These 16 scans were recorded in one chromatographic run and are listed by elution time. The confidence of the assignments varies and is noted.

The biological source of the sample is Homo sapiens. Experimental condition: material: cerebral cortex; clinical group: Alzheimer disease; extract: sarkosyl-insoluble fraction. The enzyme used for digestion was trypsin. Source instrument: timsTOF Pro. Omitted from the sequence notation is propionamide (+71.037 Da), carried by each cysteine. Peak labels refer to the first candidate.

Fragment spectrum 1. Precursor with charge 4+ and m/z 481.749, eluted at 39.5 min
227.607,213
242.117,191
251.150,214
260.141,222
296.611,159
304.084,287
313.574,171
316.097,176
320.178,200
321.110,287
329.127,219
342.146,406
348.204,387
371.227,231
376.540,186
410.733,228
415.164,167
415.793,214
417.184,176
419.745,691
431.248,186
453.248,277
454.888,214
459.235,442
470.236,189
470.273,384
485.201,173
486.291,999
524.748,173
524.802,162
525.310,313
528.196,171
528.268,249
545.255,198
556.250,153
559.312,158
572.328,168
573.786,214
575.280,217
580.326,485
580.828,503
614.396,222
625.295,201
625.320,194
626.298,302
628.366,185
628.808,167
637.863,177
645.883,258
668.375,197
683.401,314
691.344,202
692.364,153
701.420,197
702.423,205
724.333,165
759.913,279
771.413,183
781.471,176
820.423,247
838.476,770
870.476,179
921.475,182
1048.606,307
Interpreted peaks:
m/z 486.291: y4
m/z 838.476: y7
m/z 419.745: y7²⁺
m/z 580.828: y10-NH3²⁺
m/z 580.326: y10-H2O²⁺
m/z 348.204: internal-PLH
m/z 683.401: y6-H2O
m/z 1048.606: y9
m/z 645.883: y11²⁺
m/z 371.227: y3-H2O
m/z 410.733: y7-H2O²⁺
m/z 614.396: y5
m/z 701.420: y6
m/z 524.802: y9²⁺
Assignment: GEVCCIEPLHSKPELK 0.90
Modified residues: only the fixed ones
Protein: Vacuolar protein sorting-associated protein 8 homolog (VPS8, Q8N3P4)
Position in protein: 293-308

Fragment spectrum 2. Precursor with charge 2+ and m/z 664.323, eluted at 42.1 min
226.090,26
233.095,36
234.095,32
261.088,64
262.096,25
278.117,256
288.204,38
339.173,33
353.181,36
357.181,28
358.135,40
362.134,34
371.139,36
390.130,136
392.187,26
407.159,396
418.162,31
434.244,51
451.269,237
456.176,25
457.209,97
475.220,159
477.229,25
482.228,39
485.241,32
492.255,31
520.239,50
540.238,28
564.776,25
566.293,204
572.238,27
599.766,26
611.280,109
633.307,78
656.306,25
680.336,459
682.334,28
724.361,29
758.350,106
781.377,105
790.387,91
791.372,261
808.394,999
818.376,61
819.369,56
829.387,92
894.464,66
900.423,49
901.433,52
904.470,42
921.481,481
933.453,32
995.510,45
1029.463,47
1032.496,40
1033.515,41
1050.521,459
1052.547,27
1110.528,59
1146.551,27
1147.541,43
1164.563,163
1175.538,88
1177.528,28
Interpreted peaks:
m/z 808.394: y6
m/z 921.481: y7
m/z 1050.521: y8
m/z 680.336: y5
m/z 407.159: b3
m/z 791.372: y6-NH3
m/z 278.117: b2
m/z 451.269: y3
m/z 566.293: y4
m/z 1164.563: y9
m/z 390.130: b3-NH3
m/z 790.387: y6-H2O
m/z 261.088: b2-NH3
m/z 434.244: y3-NH3
m/z 520.239: b4
m/z 1147.541: y9-NH3
m/z 358.135: internal-QND
m/z 288.204: y2
m/z 1146.551: y9-H2O
Assignment: YNEIQNDYLR 0.99
Modified residues: none
Protein: 1-phosphatidylinositol 4,5-bisphosphate phosphodiesterase beta-1 (PLCB1, Q9NQ66)
Position in protein: 952-961
Apparently also in the isolation window: DGQEAAFASYDR (2+, m/z 665.30): y4 540.238, y5 611.280, y6 758.350, y7 829.387, y8 900.423, y9 1029.463

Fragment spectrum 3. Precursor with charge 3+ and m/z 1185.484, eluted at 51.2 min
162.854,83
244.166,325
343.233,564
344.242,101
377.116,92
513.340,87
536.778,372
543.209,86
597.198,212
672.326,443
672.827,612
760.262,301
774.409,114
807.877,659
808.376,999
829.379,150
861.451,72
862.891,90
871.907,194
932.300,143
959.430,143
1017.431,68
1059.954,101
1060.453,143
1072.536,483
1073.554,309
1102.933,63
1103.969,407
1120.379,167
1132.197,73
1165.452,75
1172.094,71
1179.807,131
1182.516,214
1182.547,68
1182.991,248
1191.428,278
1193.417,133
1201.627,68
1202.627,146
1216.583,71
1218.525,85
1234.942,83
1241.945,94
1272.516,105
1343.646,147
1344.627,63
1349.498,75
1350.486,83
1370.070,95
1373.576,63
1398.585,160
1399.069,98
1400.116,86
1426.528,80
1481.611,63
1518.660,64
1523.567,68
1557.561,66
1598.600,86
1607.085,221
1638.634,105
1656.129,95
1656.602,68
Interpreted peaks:
m/z 808.376: y15²⁺ 13C
m/z 807.877: y15²⁺
m/z 672.827: y13²⁺ 13C
m/z 343.233: y3
m/z 672.326: y13²⁺
m/z 536.778: y11²⁺
m/z 244.166: y2
m/z 760.262: b6
m/z 1191.428: b11
m/z 1182.516: y22²⁺
m/z 597.198: b5
m/z 871.907: y16²⁺
m/z 1343.646: y13
m/z 1060.453: y19²⁺ 13C
m/z 1179.807: p-NH3³⁺
m/z 1059.954: y19²⁺
m/z 377.116: b3
m/z 513.340: y5
m/z 543.209: internal-PCPC
m/z 1349.498: b13
m/z 861.451: y8
m/z 1523.567: b15
Assignment: CSDGYYGDSTAGTSSDCQPCPCPGGSSCAVVPK 0.99
Modified residues: only the fixed ones
Protein: Laminin subunit gamma-1 (LAMC1, P11047)
Position in protein: 754-786

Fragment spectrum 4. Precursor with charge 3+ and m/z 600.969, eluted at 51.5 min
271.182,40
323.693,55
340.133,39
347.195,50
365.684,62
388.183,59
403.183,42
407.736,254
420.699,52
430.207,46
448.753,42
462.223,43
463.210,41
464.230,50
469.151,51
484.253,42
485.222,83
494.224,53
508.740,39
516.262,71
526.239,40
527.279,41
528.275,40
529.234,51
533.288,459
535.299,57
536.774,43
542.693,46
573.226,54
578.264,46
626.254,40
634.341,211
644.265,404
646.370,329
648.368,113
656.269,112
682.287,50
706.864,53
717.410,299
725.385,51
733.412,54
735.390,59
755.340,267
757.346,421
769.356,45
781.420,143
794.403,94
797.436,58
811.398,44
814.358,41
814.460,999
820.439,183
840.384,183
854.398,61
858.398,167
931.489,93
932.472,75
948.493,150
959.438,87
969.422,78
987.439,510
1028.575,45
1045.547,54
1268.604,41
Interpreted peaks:
m/z 814.460: y7
m/z 987.439: b9
m/z 533.288: y4
m/z 757.346: b7
m/z 644.265: b6
m/z 646.370: y5
m/z 717.410: y6
m/z 407.736: y7²⁺
m/z 840.384: b8-H2O
m/z 858.398: b8
m/z 959.438: a9
m/z 485.222: b9-H2O²⁺
m/z 969.422: b9-H2O
m/z 516.262: y4-NH3
m/z 797.436: y7-NH3
m/z 323.693: y5²⁺
m/z 494.224: b9²⁺
m/z 420.699: b8-H2O²⁺
m/z 529.234: b5
m/z 578.264: b11²⁺
m/z 1268.604: b12
m/z 626.254: b6-H2O
m/z 271.182: y2-NH3
Assignment: AGDREDITEPAICALR 0.99
Modified residues: only the fixed ones
Protein: Catenin beta-1 (CTNNB1, P35222)
Position in protein: 454-469

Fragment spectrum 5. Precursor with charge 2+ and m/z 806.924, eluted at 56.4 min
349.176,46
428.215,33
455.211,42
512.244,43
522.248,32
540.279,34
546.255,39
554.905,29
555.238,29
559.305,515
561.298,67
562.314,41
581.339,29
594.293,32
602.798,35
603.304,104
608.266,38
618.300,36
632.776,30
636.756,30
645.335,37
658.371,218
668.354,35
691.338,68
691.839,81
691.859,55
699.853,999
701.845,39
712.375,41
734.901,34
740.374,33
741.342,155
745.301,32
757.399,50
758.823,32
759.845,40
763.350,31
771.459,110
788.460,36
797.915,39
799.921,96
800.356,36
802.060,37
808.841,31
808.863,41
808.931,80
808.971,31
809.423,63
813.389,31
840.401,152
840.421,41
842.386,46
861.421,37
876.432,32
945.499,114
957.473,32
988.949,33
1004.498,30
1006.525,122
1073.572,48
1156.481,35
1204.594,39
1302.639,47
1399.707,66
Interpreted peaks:
m/z 699.853: y12²⁺
m/z 559.305: y4
m/z 658.371: y5
m/z 945.499: y7
m/z 771.459: y6
m/z 691.839: y12-NH3²⁺ 13C
m/z 691.338: y12-NH3²⁺
m/z 1073.572: y8
m/z 842.386: b8
m/z 797.915: p-H2O²⁺
m/z 540.279: b6
Assignment: TLPGGNQCIVPICR 0.90
Modified residues: only the fixed ones

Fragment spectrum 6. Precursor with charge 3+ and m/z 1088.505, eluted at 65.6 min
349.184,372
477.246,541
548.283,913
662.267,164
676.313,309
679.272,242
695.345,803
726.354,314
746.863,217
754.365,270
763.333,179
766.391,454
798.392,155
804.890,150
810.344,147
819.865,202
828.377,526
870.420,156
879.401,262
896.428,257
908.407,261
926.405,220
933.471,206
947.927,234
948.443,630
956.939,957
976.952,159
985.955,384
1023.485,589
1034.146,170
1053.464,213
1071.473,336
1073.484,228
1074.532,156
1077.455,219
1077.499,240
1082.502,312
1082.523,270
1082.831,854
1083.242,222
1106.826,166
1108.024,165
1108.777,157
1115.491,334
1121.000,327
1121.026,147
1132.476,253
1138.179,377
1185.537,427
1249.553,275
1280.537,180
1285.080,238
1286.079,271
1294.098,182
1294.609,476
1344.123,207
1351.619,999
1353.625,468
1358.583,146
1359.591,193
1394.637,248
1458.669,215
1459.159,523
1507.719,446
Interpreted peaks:
m/z 1351.619: y13
m/z 956.939: b19²⁺
m/z 548.283: y5
m/z 1082.831: p-NH3³⁺
m/z 695.345: y6
m/z 948.443: b19-NH3²⁺
m/z 1023.485: y9
m/z 477.246: y4
m/z 828.377: b16²⁺
m/z 1294.609: y12
m/z 766.391: y7
m/z 1507.719: y15
m/z 1185.537: y23-NH3²⁺
m/z 349.184: y3
m/z 1071.473: b22²⁺
m/z 1115.491: b11
m/z 1121.000: b23²⁺
m/z 1082.502: p-H2O³⁺
m/z 676.313: y13²⁺
m/z 1249.553: b25²⁺
m/z 754.365: y15²⁺
m/z 896.428: y18-NH3²⁺
m/z 679.272: b7
m/z 1285.080: b26²⁺
m/z 947.927: b19-H2O²⁺
m/z 819.865: b16-NH3²⁺
m/z 976.952: b20-NH3²⁺
m/z 804.890: y16²⁺
Assignment: SASACSTPTHTPQDSLTGVGGDVQEAFAQSSR 0.90
Modified residues: only the fixed ones
Protein: Dystrobrevin alpha (DTNA, Q9Y4J8)
Position in protein: 579-610

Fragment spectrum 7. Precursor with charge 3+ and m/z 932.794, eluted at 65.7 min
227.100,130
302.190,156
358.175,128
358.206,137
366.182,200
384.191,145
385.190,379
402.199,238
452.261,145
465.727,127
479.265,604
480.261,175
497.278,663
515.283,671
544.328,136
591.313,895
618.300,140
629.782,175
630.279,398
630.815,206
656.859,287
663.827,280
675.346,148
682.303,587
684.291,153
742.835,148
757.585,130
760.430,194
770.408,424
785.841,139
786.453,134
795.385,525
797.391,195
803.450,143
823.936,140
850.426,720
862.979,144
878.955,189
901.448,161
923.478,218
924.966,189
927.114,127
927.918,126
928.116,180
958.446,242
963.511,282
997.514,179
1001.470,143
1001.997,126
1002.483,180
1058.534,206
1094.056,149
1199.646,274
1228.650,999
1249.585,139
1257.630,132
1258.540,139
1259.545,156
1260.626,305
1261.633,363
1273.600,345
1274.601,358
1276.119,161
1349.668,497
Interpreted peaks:
m/z 591.313: y12-H2O²⁺
m/z 682.303: b6
m/z 795.385: b7
m/z 1273.600: y24²⁺
m/z 656.859: y13²⁺
m/z 1199.646: y12
m/z 958.446: b8
m/z 366.182: b3
m/z 629.782: b11²⁺
m/z 1259.545: b11 13C
m/z 742.835: b13²⁺
m/z 1258.540: b11
m/z 358.206: y4
m/z 927.114: p-NH3³⁺
m/z 927.918: b17²⁺
Assignment: HIDCAAIYGNEPEIGEALKEDVGPGK 0.90
Modified residues: only the fixed ones
Protein: Aldo-keto reductase family 1 member A1 (AKR1A1, P14550)
Position in protein: 43-68

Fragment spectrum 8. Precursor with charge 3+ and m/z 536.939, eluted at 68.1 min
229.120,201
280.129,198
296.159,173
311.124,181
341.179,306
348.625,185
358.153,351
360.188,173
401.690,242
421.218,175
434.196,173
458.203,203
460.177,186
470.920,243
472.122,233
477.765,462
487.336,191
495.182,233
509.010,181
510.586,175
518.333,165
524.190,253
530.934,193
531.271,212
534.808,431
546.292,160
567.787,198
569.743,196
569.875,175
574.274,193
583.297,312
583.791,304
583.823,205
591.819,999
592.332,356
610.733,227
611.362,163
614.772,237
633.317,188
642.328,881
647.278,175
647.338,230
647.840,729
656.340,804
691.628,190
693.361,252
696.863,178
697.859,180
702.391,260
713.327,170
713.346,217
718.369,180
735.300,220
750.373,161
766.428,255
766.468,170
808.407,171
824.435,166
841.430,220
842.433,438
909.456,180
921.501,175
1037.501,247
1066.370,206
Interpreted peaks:
m/z 591.819: y9²⁺
m/z 656.340: y10²⁺
m/z 477.765: y7²⁺
m/z 583.297: y9-NH3²⁺
m/z 524.190: b5-H2O
m/z 470.920: y11³⁺
m/z 647.338: y10-H2O²⁺
m/z 841.430: y6
m/z 713.346: y5
m/z 531.271: p-NH3³⁺
m/z 280.129: b3-H2O
m/z 530.934: p-H2O³⁺
m/z 696.863: y11-H2O²⁺
m/z 421.218: y6²⁺
m/z 750.373: b7-H2O
Assignment: [Gln->pyro-Glu]-QSVEDILKDHWQK 0.90
Modified residues: cyclisation to pyroglutamate on the N-terminus
Protein: Phosphoglucomutase-1 (PGM1, P36871)
Position in protein: 407-419

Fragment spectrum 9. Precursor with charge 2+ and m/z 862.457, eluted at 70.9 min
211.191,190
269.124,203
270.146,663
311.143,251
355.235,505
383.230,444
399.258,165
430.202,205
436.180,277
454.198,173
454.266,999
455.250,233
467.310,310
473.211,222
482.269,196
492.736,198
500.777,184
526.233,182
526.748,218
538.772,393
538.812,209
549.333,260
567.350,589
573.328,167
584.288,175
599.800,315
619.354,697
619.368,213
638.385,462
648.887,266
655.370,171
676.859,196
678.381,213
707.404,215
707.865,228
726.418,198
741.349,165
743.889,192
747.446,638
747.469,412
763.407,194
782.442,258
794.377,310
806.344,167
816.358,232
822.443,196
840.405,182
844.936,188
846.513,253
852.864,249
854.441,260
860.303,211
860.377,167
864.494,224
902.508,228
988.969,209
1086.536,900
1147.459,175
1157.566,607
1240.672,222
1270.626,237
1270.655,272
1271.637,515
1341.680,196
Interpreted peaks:
m/z 454.266: b5
m/z 1086.536: y9
m/z 270.146: b3
m/z 1157.566: y10
m/z 567.350: b6
m/z 355.235: a4
m/z 638.385: b7
m/z 383.230: b4
m/z 1270.655: y11
m/z 549.333: b6-H2O
m/z 782.442: b9
m/z 707.404: b8-H2O
m/z 1341.680: y12
m/z 763.407: y14²⁺
Assignment: TPALALASGPCVYVYK 0.90
Modified residues: only the fixed ones
Protein: BBSome complex member BBS1 (BBS1, Q8NFJ9)
Position in protein: 101-116

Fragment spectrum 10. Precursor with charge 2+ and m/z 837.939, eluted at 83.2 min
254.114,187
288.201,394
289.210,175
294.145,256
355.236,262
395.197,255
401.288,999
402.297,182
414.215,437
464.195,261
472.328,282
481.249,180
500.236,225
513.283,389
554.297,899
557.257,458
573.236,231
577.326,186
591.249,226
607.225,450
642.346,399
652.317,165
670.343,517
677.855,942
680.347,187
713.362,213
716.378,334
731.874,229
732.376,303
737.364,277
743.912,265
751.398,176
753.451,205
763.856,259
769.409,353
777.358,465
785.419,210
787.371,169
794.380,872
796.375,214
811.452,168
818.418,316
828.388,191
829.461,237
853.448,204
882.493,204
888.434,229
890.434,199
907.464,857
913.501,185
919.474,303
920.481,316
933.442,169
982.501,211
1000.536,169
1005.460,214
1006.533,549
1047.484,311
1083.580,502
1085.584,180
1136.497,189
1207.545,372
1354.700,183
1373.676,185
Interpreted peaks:
m/z 777.358: y7
m/z 1207.545: y11
m/z 355.236: b3
m/z 1005.460: y9
m/z 785.419: b7
m/z 890.434: y8
m/z 1136.497: y10
m/z 652.317: y12-NH3²⁺
Assignment: LQLIAMDLPM[Oxidation]VSGDR 0.90
Modified residues: oxidation on M10
Protein: Sodium channel protein type 1 subunit alpha (SCN1A, P35498)
Position in protein: 1847-1861

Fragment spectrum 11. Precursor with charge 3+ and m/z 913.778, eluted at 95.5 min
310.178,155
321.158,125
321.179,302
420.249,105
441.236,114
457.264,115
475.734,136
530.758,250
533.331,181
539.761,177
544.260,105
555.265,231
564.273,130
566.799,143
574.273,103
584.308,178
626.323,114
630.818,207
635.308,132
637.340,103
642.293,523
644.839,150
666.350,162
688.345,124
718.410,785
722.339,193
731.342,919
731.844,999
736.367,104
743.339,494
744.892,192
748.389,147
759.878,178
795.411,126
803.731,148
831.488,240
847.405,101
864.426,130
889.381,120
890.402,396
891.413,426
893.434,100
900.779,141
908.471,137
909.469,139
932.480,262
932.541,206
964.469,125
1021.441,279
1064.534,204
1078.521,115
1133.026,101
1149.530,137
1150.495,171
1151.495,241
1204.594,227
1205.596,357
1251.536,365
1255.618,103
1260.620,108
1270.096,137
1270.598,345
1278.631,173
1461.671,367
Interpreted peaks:
m/z 731.844: y12²⁺ 13C
m/z 731.342: y12²⁺
m/z 642.293: y5
m/z 743.339: y6
m/z 891.413: y7 13C
m/z 890.402: y7
m/z 1461.671: y12
m/z 1251.536: y10
m/z 1270.598: y22²⁺ 13C
m/z 1021.441: y8
m/z 1151.495: y9 13C
m/z 555.265: y4
m/z 630.818: b12-H2O²⁺
m/z 722.339: y12-H2O²⁺
m/z 744.892: b14²⁺
m/z 1278.631: b12
m/z 1150.495: y9
m/z 1270.096: y22²⁺
m/z 795.411: b15²⁺
m/z 321.158: y2
m/z 964.469: b9
m/z 688.345: b13²⁺
m/z 441.236: internal-PLTE
m/z 1260.620: b12-H2O
m/z 736.367: b14-NH3²⁺
m/z 893.434: b8
Assignment: ISPEDTHLAVSQPLTEMFTSSFCK 0.99
Modified residues: only the fixed ones
Protein: Small glutamine-rich tetratricopeptide repeat-containing protein beta (SGTB, Q96EQ0)
Position in protein: 45-68

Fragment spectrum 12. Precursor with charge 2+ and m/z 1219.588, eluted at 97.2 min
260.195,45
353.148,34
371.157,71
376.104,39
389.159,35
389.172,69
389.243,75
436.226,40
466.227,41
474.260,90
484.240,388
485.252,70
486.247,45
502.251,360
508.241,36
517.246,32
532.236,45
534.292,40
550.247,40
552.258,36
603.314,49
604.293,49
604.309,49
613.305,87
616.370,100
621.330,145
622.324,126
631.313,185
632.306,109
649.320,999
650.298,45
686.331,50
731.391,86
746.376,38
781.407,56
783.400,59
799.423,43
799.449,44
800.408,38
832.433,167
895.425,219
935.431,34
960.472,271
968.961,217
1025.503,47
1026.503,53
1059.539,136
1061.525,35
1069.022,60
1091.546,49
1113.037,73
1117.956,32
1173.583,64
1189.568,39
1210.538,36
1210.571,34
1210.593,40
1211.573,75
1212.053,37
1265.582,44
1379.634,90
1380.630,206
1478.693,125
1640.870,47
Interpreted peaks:
m/z 649.320: b6
m/z 484.240: b5-H2O
m/z 502.251: b5
m/z 960.472: b9
m/z 895.425: y15²⁺
m/z 968.961: y16²⁺
m/z 631.313: b6-H2O
m/z 832.433: y7
m/z 621.330: a6
m/z 1059.539: b10
m/z 1478.693: b13
m/z 616.370: y5
m/z 474.260: a5
m/z 1379.634: y11
m/z 731.391: y6
m/z 389.243: y3
m/z 371.157: b4-H2O
m/z 389.172: b4
m/z 1173.583: b11
m/z 1069.022: y18²⁺
m/z 1091.546: y9
m/z 1025.503: y17²⁺
m/z 260.195: y2
m/z 1265.582: y10
m/z 746.376: b7
m/z 1210.571: p-H2O²⁺
Assignment: DVSSLFPDVVNCMQTDNLELK 0.99
Modified residues: only the fixed ones
Protein: AP-2 complex subunit beta (AP2B1, P63010)
Position in protein: 46-66

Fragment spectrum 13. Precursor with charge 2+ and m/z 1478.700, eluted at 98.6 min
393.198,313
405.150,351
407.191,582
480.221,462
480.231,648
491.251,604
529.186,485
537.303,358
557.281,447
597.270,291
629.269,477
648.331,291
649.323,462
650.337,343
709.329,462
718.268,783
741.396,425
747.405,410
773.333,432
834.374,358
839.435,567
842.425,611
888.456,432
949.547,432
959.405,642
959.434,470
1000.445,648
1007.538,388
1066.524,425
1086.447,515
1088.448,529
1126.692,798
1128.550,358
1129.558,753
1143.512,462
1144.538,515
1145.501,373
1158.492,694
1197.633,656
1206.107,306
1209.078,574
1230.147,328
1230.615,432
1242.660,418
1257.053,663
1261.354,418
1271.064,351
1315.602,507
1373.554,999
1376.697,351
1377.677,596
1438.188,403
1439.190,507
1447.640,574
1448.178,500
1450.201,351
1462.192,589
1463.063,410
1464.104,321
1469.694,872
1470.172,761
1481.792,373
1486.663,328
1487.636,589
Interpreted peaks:
m/z 1373.554: y12
m/z 1469.694: p-H2O²⁺
m/z 1470.172: p-NH3²⁺
m/z 1129.558: b10
m/z 842.425: b8
m/z 1086.447: y9
m/z 1315.602: y23²⁺
m/z 480.221: y4
m/z 1242.660: b11
m/z 537.303: b5-H2O
m/z 1486.663: y13
m/z 393.198: y3
Assignment: QVVIDGETCLLDILDTAGQEEYSAM[Oxidation]R 0.90
Modified residues: oxidation on M25

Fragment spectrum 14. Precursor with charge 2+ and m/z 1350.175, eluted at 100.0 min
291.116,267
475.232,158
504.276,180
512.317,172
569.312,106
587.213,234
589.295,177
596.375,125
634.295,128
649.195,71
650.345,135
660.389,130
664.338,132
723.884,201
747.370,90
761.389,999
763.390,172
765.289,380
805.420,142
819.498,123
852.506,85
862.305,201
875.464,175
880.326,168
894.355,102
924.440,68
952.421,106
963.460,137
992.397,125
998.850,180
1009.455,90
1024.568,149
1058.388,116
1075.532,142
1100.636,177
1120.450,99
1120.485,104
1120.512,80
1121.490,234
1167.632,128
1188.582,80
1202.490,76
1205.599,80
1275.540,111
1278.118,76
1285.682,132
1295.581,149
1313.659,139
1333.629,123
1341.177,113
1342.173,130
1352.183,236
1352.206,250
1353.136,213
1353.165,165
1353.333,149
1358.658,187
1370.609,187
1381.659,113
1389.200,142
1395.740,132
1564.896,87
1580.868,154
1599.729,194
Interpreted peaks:
m/z 761.389: y7
m/z 765.289: b6
m/z 862.305: b7-NH3
m/z 1599.729: b14
m/z 1100.636: y10
m/z 475.232: internal-FNVN
m/z 664.338: y6
m/z 992.397: b8
m/z 1341.177: p-H2O²⁺
m/z 1120.485: b9
m/z 649.195: b5-NH3
Assignment: DDCFNVNIQPPVGELLLPVAMSEK 0.90
Modified residues: only the fixed ones
Protein: AP-3 complex subunit beta-1 (AP3B1, O00203)
Position in protein: 968-991

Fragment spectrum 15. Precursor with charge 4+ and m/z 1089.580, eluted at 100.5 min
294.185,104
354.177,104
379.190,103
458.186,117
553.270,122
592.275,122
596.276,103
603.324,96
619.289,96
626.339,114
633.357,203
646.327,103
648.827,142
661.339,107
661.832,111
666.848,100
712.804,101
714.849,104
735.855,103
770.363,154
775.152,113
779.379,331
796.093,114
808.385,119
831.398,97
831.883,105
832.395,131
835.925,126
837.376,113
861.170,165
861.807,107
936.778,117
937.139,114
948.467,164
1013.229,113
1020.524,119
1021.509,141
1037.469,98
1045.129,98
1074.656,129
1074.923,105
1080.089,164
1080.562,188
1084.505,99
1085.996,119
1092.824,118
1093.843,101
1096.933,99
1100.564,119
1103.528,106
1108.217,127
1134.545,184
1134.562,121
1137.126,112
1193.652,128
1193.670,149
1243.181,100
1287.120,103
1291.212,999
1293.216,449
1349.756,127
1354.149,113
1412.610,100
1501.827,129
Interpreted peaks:
m/z 1291.212: y23²⁺
m/z 633.357: b6
m/z 1080.089: y19²⁺
m/z 1134.562: b11
m/z 1020.524: b10
Assignment: LALYTACGGVNPQQCLPVLLDVGTNNEELLRDPLYIGLK 0.60

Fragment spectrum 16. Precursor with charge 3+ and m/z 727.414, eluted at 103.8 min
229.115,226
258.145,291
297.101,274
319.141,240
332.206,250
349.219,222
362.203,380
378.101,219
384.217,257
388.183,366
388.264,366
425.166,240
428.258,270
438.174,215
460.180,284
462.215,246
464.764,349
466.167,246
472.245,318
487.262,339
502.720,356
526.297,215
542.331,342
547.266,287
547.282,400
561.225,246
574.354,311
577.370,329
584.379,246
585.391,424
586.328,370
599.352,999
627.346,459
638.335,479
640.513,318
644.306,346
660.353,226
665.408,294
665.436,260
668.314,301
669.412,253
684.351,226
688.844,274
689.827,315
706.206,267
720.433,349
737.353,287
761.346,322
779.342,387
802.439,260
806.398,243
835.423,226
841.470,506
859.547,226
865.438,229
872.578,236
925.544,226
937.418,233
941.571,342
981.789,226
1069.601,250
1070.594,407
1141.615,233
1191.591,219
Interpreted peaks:
m/z 599.352: y5
m/z 841.470: y7
m/z 627.346: y11²⁺
m/z 258.145: y2-NH3
m/z 1069.601: y9
m/z 526.297: y9-H2O²⁺
Assignment: DVIEPLFLLAEVEIPNIQK 0.60